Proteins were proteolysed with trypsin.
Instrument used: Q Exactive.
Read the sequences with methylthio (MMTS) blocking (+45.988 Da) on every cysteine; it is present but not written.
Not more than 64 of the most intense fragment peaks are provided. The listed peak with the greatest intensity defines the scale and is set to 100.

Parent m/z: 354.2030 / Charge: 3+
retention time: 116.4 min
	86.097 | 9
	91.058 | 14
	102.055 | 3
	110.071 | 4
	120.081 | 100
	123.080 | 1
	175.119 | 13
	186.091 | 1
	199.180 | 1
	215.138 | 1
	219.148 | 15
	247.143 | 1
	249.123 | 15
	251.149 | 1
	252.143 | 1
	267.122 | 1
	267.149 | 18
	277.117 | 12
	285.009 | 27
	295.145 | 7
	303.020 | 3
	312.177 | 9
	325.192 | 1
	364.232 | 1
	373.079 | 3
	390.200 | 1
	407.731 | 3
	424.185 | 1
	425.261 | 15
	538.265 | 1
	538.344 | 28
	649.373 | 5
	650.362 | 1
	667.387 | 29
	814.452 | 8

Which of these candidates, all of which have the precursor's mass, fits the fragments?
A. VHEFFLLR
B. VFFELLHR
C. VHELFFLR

Option B.

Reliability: 0.99
Peak identities: {"86.097": "Imm-L/I", "102.055": "Imm-E", "110.071": "Imm-H", "120.081": "Imm-F", "175.119": "y1", "219.148": "a2", "247.143": "b2", "249.123": "int. FE-CO", "251.149": "int. LH", "267.149": "int. FF-CO", "277.117": "int. FE", "295.145": "int. FF", "312.177": "y2", "325.192": "y5-H2O++", "364.232": "int. LLH", "390.200": "int. FEL", "407.731": "y6++", "424.185": "int. FFE", "425.261": "y3", "538.344": "y4", "649.373": "y5-H2O", "650.362": "y5-NH3", "667.387": "y5", "814.452": "y6"}